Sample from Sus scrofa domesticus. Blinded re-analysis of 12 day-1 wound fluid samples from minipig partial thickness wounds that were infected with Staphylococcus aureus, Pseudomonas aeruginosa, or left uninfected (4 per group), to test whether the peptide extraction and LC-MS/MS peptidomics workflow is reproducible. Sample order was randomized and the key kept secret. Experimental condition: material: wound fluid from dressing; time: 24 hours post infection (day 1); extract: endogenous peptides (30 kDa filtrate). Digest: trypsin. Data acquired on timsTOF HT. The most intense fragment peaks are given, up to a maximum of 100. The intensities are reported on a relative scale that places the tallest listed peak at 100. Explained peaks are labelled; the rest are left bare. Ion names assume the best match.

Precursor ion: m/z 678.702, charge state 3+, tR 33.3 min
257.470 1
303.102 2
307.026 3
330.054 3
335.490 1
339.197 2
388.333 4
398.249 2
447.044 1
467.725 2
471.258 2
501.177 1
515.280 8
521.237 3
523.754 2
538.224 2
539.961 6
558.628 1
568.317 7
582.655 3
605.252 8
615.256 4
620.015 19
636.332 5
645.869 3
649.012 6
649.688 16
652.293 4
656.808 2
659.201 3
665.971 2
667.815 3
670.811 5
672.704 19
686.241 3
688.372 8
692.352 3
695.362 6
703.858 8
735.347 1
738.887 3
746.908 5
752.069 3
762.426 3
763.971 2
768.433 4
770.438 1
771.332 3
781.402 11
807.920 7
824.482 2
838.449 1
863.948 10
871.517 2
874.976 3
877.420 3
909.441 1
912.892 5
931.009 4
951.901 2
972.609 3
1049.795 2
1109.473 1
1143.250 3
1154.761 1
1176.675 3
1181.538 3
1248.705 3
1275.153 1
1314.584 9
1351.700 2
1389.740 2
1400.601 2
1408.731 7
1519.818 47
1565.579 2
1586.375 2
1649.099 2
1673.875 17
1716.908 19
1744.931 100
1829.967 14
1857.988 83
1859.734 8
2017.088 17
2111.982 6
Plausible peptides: no confident match
Neutral mass: 2033.084 Da